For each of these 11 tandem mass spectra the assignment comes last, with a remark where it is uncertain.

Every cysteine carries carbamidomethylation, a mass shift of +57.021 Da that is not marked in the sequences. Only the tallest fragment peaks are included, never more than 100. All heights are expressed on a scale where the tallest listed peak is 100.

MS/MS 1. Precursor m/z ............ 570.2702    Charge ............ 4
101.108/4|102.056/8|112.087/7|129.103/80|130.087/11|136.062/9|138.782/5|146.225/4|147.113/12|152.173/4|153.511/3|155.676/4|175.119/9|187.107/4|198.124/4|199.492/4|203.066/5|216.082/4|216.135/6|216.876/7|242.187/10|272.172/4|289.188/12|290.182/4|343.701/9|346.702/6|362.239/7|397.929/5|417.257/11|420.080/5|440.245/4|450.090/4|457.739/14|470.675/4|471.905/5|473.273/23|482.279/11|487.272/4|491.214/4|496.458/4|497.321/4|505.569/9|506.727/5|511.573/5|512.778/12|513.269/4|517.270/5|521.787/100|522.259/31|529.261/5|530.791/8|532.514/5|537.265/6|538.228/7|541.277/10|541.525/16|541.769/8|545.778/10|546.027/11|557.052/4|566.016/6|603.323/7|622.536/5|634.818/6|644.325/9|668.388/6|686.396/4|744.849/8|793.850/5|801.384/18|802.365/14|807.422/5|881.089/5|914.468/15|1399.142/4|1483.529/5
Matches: no reliable match
Precursor neutral mass: 2277.052 Da

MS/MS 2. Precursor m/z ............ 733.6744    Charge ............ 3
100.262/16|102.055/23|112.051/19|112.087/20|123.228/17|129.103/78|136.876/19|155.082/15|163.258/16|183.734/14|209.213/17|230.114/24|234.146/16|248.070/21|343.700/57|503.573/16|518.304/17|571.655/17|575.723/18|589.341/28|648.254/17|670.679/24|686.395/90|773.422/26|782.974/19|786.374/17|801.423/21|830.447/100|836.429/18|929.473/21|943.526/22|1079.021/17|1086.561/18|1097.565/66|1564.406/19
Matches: no confident match
Precursor neutral mass: 2198.001 Da

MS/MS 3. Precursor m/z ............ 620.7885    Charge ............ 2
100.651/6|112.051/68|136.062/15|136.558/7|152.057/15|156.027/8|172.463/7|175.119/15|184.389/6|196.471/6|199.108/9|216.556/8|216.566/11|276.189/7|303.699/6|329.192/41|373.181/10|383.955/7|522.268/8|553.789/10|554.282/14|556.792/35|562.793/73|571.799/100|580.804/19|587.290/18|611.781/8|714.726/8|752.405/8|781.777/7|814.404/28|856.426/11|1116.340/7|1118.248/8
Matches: unknown
Precursor neutral mass: 1239.562 Da

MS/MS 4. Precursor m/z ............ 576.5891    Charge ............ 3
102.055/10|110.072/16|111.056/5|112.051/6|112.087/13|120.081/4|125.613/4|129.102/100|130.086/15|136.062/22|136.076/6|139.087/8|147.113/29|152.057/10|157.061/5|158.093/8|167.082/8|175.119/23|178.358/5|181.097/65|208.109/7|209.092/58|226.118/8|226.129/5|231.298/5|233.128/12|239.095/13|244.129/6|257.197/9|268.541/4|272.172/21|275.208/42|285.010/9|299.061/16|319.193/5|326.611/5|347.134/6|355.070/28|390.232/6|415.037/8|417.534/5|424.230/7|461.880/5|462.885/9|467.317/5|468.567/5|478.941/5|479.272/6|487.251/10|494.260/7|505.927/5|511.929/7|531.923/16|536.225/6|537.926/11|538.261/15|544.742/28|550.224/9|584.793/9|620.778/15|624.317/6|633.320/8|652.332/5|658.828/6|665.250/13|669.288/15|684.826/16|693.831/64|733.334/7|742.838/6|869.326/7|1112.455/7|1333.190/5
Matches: no peptide assigned
Precursor neutral mass: 1726.745 Da

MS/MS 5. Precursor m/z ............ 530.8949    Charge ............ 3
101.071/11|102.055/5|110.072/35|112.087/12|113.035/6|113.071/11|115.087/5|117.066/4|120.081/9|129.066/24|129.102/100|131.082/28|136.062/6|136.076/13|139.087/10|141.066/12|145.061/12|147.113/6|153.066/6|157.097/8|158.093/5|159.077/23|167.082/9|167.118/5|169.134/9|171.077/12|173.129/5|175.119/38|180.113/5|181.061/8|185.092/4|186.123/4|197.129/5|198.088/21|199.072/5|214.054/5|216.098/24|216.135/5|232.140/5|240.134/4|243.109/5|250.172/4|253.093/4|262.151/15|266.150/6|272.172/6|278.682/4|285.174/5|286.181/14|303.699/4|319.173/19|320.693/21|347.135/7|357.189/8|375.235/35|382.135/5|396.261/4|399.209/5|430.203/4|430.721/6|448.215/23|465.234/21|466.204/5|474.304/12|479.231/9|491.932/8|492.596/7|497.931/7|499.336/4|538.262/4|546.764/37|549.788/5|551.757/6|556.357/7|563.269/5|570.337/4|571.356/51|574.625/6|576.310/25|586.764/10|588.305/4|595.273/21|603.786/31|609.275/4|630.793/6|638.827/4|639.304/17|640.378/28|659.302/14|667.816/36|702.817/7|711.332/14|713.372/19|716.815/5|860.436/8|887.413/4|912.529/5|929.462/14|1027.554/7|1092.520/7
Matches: {"ASGANYS[Phospho]FHKESGR": "secure"}
Calculated monoisotopic mass: 1589.6624 Da; Matched intensity: 48%; Precursor neutral mass: 1589.663 Da
What each peak is: int GA-CO = 101.071; imm(E) = 102.055; imm(H) = 110.072; imm(R-NH3) = 112.087; int SG-CO = 117.066; imm(F) = 120.081; int GA = 129.066; a2 = 131.082; imm(Y) = 136.076; b2-H2O = 141.066; int SG = 145.061; y1-NH3 = 158.093; b2 = 159.077; y1 = 175.119; b3-H2O = 198.088; b3 = 216.098; y2 = 232.140; int GAN = 243.109; y3 = 319.173; y6^2 = 357.189; y4-H2O = 430.203; y7^2 = 430.721; y4 = 448.215; y8-H3PO4^2 = 465.234; y9-H3PO4^2 = 546.764; y5 = 576.310; y10-H3PO4^2 = 603.786; y11-H3PO4^2 = 639.304; y12-H3PO4^2 = 667.816; y13-H3PO4^2 = 711.332; y6 = 713.372; y7 = 860.436; y8-H3PO4 = 929.462; y9-H3PO4 = 1092.520

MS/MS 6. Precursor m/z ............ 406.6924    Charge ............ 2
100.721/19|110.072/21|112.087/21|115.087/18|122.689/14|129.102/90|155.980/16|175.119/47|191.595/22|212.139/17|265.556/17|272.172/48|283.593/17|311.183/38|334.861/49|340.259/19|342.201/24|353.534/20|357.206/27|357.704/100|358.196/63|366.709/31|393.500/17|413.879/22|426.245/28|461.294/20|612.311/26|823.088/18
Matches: no reliable match
Precursor neutral mass: 811.370 Da

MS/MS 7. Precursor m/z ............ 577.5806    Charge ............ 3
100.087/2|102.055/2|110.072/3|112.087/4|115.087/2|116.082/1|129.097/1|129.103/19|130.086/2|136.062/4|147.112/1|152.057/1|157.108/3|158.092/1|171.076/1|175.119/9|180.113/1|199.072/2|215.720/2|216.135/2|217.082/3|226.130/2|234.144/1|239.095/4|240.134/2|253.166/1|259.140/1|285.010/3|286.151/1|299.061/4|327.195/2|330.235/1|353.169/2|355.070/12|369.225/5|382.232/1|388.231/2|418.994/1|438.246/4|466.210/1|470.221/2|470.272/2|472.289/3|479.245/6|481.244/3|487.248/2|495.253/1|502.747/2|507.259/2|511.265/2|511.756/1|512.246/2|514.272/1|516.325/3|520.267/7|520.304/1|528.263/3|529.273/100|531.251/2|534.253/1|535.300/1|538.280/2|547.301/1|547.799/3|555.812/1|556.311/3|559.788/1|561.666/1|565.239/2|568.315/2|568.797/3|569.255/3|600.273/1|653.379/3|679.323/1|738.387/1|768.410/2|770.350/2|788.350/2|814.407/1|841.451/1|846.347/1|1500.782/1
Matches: no peptide assigned
Precursor neutral mass: 1729.720 Da

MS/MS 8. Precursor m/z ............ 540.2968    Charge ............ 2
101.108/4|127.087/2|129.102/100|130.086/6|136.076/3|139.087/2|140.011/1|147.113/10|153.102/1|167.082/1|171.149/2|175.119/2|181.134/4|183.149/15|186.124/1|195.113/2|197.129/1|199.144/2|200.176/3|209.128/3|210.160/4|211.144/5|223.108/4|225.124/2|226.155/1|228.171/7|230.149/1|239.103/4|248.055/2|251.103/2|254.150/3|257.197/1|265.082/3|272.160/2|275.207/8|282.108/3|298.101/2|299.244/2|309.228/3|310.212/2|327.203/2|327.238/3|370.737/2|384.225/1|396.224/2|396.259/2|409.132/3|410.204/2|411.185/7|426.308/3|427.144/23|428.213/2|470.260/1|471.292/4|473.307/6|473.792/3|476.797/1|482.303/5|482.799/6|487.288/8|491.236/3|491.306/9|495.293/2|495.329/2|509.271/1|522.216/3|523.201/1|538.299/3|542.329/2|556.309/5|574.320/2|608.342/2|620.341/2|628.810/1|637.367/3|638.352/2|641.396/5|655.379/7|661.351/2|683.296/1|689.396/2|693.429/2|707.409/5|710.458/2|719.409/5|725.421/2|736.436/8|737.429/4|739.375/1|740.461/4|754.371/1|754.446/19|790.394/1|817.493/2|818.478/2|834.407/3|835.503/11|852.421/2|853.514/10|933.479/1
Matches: {"KVQLPS[Phospho]LSK": "uncertain", "KVQLPSLS[Phospho]K": "uncertain"}
Precursor neutral mass: 1078.579 Da
What each peak is for the leading candidate: a1 = 101.108; y1-H2O = 129.102; y1-NH3 = 130.086; y1 = 147.113; a2 = 200.176; b2-H2O = 210.160; b2-NH3 = 211.144; b4-H2O^2 = 226.155; b2 = 228.171; prec-H3PO4^2 = 491.306; y7-H3PO4 = 754.446; y7-H2O = 834.407; b8-H3PO4 = 835.503; y7 = 852.421; y8-H3PO4 = 853.514; b8 = 933.479

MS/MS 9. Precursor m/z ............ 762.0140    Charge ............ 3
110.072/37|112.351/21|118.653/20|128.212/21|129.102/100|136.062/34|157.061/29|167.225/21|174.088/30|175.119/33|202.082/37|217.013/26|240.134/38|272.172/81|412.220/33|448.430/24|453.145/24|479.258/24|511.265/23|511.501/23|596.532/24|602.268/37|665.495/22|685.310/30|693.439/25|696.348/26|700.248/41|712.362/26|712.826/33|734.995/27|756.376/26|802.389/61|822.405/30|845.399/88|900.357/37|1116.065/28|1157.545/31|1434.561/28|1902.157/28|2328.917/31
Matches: none found
Precursor neutral mass: 2283.020 Da

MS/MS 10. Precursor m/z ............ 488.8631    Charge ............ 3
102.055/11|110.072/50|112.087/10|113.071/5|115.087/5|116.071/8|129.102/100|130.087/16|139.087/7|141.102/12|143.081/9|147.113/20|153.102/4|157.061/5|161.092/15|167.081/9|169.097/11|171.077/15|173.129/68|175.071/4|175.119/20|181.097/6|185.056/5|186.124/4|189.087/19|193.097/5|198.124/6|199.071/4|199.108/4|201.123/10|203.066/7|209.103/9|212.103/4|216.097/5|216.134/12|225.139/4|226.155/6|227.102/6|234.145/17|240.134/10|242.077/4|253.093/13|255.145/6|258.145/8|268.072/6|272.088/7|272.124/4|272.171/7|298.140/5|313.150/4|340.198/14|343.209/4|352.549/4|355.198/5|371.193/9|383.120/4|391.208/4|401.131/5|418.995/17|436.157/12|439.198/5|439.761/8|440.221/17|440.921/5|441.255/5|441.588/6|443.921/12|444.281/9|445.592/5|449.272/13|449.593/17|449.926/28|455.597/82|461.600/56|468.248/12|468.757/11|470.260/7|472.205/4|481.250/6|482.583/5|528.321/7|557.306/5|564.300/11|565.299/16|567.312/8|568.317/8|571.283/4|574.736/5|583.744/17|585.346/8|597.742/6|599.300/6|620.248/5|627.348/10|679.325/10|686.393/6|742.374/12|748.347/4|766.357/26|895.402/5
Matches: {"SLS[Phospho]DSESDDSKSK": "favoured", "SLSDS[Phospho]ESDDSKSK": "outside chance"}
Precursor neutral mass: 1463.567 Da
What each peak is for the leading candidate: imm(E) = 102.055; y1-H2O = 129.102; y1-NH3 = 130.087; y1 = 147.113; a2 = 173.129; b2 = 201.123; y2-H2O = 216.134; y4^2 = 225.139; y2 = 234.145; y8-H2O^2 = 439.198; y4 = 449.272; b5-H3PO4 = 472.205; y5 = 564.300; y11-H3PO4^2 = 583.744; y6 = 679.325; y7-H2O = 748.347; y7 = 766.357; y8 = 895.402

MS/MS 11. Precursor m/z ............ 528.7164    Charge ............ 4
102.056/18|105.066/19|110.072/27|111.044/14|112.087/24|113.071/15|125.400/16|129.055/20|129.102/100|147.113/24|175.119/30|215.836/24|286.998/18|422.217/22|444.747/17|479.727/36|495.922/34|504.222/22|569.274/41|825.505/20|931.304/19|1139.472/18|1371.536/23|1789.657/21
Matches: no peptide assigned
Precursor neutral mass: 2110.836 Da

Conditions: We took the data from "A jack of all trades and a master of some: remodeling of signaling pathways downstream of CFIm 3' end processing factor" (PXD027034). Taxonomy: Homo sapiens. Spectra were acquired on Q Exactive HF.